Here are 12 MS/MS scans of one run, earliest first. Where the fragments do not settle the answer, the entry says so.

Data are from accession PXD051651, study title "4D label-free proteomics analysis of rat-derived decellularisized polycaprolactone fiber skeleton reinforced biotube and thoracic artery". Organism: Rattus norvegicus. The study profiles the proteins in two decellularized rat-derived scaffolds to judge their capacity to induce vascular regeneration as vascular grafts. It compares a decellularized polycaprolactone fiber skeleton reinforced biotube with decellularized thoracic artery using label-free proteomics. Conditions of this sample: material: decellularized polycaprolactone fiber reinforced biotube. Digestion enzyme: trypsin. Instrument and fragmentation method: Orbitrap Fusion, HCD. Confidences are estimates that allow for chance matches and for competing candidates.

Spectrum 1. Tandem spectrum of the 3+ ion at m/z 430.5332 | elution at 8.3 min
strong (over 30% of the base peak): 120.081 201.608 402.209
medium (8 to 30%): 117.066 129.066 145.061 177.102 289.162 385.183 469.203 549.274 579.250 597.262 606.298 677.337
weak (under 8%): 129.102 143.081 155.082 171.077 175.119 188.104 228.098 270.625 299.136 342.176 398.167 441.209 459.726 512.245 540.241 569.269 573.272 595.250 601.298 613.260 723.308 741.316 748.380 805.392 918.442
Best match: GSP(ox)GGP(ox)GAAGFP(ox)GGR
Posterior probability: 0.65
Could also be: other (0.35)
Fragment matches: {"117.066": "a(2)", "120.081": "Imm-F", "129.066": "int GA", "143.081": "int AA", "145.061": "b(2)", "171.077": "int P(ox)G", "175.119": "y(1)", "201.608": "y(4)++", "228.098": "int P(ox)GG", "289.162": "y(3)", "299.136": "int GP(ox)GA", "385.183": "y(4)-NH3", "398.167": "int P(ox)GGP(ox)G", "402.209": "y(4)", "459.726": "y(10)++", "469.203": "int P(ox)GGP(ox)GA", "549.274": "y(5)", "573.272": "y(13)++", "595.250": "b(8)-H2O", "606.298": "y(6)", "613.260": "b(8)", "677.337": "y(7)", "723.308": "b(10)-H2O", "741.316": "b(10)", "748.380": "y(8)", "805.392": "y(9)", "918.442": "y(10)"}

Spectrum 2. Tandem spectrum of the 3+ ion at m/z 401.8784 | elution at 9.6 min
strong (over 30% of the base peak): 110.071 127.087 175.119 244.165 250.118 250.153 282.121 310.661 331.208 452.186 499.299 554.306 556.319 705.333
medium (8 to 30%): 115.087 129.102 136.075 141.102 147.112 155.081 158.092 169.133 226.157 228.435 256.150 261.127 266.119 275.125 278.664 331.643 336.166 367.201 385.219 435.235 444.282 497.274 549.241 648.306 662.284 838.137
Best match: SGHP(ox)GPVGPAGVR
Posterior probability: 0.70
Could also be: other (0.30)
Fragment matches: {"110.071": "Imm-H", "127.087": "int GP-CO", "155.081": "int GP", "158.092": "y(1)-NH3", "175.119": "y(1)", "250.153": "y(5)++", "266.119": "b(6)-H2O++", "275.125": "b(6)++", "278.664": "y(6)++", "282.121": "b(3)", "331.208": "y(3)", "385.219": "y(4)-NH3", "452.186": "b(5)", "499.299": "y(5)", "549.241": "b(6)", "556.319": "y(6)", "648.306": "b(7)", "705.333": "b(8)"}

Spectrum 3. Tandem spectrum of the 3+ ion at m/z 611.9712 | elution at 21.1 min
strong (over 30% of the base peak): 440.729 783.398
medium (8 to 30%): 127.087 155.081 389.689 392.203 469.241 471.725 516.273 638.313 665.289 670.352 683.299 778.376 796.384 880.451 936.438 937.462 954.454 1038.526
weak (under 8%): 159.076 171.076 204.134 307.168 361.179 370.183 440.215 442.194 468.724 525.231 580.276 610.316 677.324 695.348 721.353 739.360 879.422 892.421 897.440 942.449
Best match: TGP(ox)P(ox)GPSGITGPP(ox)GPP(ox)GAAGK
Posterior probability: 0.60
Could also be: TGPP(ox)GP(ox)SGITGPP(ox)GPP(ox)GAAGK (0.10); other (0.30)
Localization is not certain.
Fragment matches for the leading candidate: {"127.087": "int GP-CO", "155.081": "int GP", "159.076": "b(2)", "171.076": "int GP(ox)", "204.134": "y(2)", "307.168": "y(7)++", "392.203": "y(9)++", "440.729": "y(10)++", "442.194": "b(5)", "469.241": "y(11)++", "516.273": "y(6)", "525.231": "int P(ox)P(ox)GPSG", "665.289": "b(8)-H2O", "670.352": "y(8)", "683.299": "b(8)", "778.376": "b(9)-H2O", "783.398": "y(9)", "796.384": "b(9)", "879.422": "b(10)-H2O", "880.451": "y(10)", "936.438": "b(11)-H2O", "954.454": "b(11)", "1038.526": "y(12)"}

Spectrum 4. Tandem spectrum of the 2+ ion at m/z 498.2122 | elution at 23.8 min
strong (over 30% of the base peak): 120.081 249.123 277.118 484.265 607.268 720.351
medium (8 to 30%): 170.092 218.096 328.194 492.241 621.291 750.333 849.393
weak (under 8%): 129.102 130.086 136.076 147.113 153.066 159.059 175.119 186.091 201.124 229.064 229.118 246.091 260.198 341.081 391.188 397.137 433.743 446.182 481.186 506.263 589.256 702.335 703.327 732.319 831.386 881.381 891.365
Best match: NMEDDMLK
Posterior probability: 0.90
Theoretical neutral mass: 994.4100 Da
Fragment matches: {"129.102": "y(1)-H2O", "130.086": "y(1)-NH3", "147.113": "y(1)", "218.096": "a(2)", "229.064": "b(2)-NH3", "246.091": "b(2)", "260.198": "y(2)", "506.263": "y(4)", "621.291": "y(5)", "732.319": "y(6)-H2O", "750.333": "y(6)", "881.381": "y(7)"}

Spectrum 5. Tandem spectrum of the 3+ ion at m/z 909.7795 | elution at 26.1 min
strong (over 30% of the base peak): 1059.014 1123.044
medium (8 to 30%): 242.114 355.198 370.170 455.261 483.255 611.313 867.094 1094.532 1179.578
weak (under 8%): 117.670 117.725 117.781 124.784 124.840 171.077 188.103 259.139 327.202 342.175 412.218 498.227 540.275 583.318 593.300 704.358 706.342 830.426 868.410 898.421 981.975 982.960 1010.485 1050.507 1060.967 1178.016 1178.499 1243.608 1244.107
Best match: GAP(ox)GAIGAPGPAGASGDRGEAGAAGPSGPAGPR
Posterior probability: 0.40
Could also be: other (0.60)
Fragment matches: {"171.077": "int P(ox)G", "242.114": "b(3)", "342.175": "a(5)", "355.198": "int P(ox)GAI", "370.170": "b(5)", "412.218": "int P(ox)GAIG", "455.261": "a(6)", "483.255": "b(6)", "540.275": "b(7)", "583.318": "a(8)", "593.300": "b(8)-H2O", "611.313": "b(8)", "704.358": "y(16)++", "867.094": "y(31)+++", "981.975": "y(23)++", "1010.485": "y(24)++", "1050.507": "y(25)-NH3++", "1059.014": "y(25)++", "1094.532": "y(26)++", "1123.044": "y(27)++", "1179.578": "y(28)++", "1243.608": "y(30)++", "1244.107": "y(30)++ 13C"}

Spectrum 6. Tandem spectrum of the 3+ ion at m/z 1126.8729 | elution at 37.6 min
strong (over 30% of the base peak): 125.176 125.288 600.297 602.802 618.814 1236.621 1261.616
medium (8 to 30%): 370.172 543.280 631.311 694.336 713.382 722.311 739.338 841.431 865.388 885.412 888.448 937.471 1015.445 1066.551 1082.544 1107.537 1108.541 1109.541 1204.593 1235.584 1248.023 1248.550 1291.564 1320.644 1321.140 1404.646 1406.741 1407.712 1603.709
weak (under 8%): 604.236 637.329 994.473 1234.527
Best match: GNVGPQGEP(ox)GPP(ox)GQQGNP(ox)GAQGLP(ox)GPQGAIGPP(ox)GEK
Posterior probability: 0.30
Could also be: other (0.70)
Fragment matches: {"370.172": "int P(ox)GAQ", "543.280": "y(5)", "600.297": "y(6)", "618.814": "y(13)++", "713.382": "y(7)", "722.311": "b(8)-NH3", "739.338": "b(8)", "841.431": "y(9)", "888.448": "y(19)++", "1066.551": "y(11)", "1236.621": "y(13)", "1320.644": "y(28)++", "1321.140": "y(28)++ 13C", "1404.646": "y(30)-H2O++", "1406.741": "y(15)", "1603.709": "b(17)"}

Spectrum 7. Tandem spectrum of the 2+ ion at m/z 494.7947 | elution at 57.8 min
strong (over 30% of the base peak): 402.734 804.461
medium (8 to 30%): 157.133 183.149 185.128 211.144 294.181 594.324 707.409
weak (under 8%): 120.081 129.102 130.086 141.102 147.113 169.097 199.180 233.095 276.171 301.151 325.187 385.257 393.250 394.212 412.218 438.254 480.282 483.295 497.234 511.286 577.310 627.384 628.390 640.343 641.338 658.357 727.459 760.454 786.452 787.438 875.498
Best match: LAPLNSVFK
Posterior probability: 0.99
Theoretical neutral mass: 987.5753 Da
Fragment matches: {"120.081": "Imm-F", "129.102": "y(1)-H2O", "130.086": "y(1)-NH3", "141.102": "int AP-CO", "147.113": "y(1)", "157.133": "a(2)", "169.097": "int AP", "183.149": "int PL-CO", "185.128": "b(2)", "211.144": "int PL", "276.171": "y(2)-H2O", "294.181": "y(2)", "301.151": "int NSV", "325.187": "int PLN", "393.250": "y(3)", "402.734": "y(7)++", "412.218": "int PLNS", "438.254": "y(8)++", "480.282": "y(4)", "511.286": "int PLNSV", "594.324": "y(5)", "658.357": "int PLNSVF", "707.409": "y(6)", "786.452": "y(7)-H2O", "787.438": "y(7)-NH3", "804.461": "y(7)", "875.498": "y(8)"}

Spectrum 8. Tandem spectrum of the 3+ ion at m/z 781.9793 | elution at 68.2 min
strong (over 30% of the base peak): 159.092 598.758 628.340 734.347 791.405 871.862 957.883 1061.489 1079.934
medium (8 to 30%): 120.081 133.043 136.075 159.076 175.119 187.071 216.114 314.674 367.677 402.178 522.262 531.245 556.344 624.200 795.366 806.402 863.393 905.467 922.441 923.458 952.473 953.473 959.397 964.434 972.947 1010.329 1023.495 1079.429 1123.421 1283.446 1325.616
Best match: GEGWGDPC(cam)ELC(cam)PTEPDEAFR, carrying a sodium ion in place of a proton (+21.982 Da) at an undetermined site
Posterior probability: 0.90
Fragment matches: {"120.081": "Imm-F", "133.043": "Imm-C(cam)", "159.076": "a(2)", "159.092": "Imm-W", "175.119": "y(1)", "187.071": "b(2)", "367.677": "y(6)++", "522.262": "y(4)", "531.245": "y(9)++", "734.347": "y(6)", "863.393": "y(7)", "871.862": "y(14)++", "957.883": "y(16)++", "964.434": "y(8)", "1010.329": "b(9)", "1061.489": "y(9)", "1079.429": "y(18)++", "1079.934": "y(18)++ 13C", "1123.421": "b(10)", "1283.446": "b(11)"}

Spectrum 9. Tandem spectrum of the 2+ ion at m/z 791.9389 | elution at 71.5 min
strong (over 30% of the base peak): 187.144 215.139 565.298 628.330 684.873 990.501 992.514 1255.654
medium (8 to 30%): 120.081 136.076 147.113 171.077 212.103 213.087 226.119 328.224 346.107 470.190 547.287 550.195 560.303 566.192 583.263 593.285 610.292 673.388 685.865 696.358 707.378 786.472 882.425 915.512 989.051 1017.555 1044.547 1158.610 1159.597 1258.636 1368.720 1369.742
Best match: TILPNEELIADVQK
Posterior probability: 0.99
Theoretical neutral mass: 1581.8614 Da
Fragment matches: {"147.113": "y(1)", "187.144": "a(2)", "212.103": "int PN", "215.139": "b(2)", "328.224": "b(3)", "470.190": "int PNEE", "560.303": "y(5)", "628.330": "y(11)++", "673.388": "y(6)", "684.873": "y(12)++", "696.358": "int PNEELI", "786.472": "y(7)", "915.512": "y(8)", "1044.547": "y(9)", "1158.610": "y(10)", "1255.654": "y(11)"}

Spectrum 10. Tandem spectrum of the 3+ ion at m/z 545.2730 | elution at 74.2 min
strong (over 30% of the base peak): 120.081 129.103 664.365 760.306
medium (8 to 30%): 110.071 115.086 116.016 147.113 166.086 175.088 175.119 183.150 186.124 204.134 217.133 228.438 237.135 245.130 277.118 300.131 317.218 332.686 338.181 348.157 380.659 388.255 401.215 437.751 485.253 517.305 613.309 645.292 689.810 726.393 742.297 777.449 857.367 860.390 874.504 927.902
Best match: VHTFC(cam)DPLFEAIGK
Posterior probability: 0.99
Theoretical neutral mass: 1632.7970 Da
Fragment matches: {"110.071": "Imm-H", "120.081": "Imm-F", "129.103": "y(1)-H2O", "147.113": "y(1)", "186.124": "y(2)-H2O", "204.134": "y(2)", "237.135": "b(2)", "277.118": "int FE", "317.218": "y(3)", "332.686": "y(6)++", "338.181": "b(3)", "348.157": "int FEA", "380.659": "b(6)++", "388.255": "y(4)", "437.751": "y(8)++", "485.253": "b(4)", "517.305": "y(5)", "645.292": "b(5)", "664.365": "y(6)", "742.297": "b(6)-H2O", "760.306": "b(6)", "777.449": "y(7)", "857.367": "b(7)", "874.504": "y(8)"}

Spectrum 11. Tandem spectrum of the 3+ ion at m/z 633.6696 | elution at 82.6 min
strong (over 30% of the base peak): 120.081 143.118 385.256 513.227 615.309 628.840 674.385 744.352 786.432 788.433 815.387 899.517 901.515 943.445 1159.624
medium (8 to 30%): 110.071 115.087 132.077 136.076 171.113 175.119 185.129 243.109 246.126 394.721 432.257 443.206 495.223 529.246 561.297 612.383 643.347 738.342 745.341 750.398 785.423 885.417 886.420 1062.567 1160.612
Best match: ALLQMVEVAGAAEDDPLR at M+1
Posterior probability: 0.90
Theoretical neutral mass: 1896.9615 Da
Fragment matches: {"175.119": "y(1)", "185.129": "b(2)", "385.256": "y(3)", "615.309": "y(5)", "744.352": "y(6)", "785.423": "b(7)", "786.432": "b(7) 13C", "815.387": "y(7)", "886.420": "y(8)", "943.445": "y(9)"}

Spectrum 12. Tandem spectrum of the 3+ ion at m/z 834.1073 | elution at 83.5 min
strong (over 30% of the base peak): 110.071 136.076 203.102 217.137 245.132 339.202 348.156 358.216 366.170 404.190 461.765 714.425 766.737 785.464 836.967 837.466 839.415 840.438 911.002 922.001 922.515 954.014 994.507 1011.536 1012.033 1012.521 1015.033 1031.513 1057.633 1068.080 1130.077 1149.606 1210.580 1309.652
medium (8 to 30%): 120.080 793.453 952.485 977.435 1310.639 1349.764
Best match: TTYLN(deam)SFSHVGTGIVHAINNVVR
Posterior probability: 0.85
Could also be: other (0.15)
Theoretical neutral mass: 2499.2870 Da
Fragment matches: {"110.071": "Imm-H", "120.080": "Imm-F", "136.076": "Imm-Y", "203.102": "b(2)", "348.156": "b(3)-H2O", "366.170": "b(3)", "461.765": "y(8)++", "714.425": "y(6)", "766.737": "y(21)+++", "785.464": "y(7)", "793.453": "y(15)++", "836.967": "y(16)++", "837.466": "y(16)++ 13C", "922.515": "y(8)", "954.014": "y(18)++", "1011.536": "y(19)++", "1012.033": "y(19)++ 13C", "1068.080": "y(20)++", "1149.606": "y(21)++", "1349.764": "y(13)"}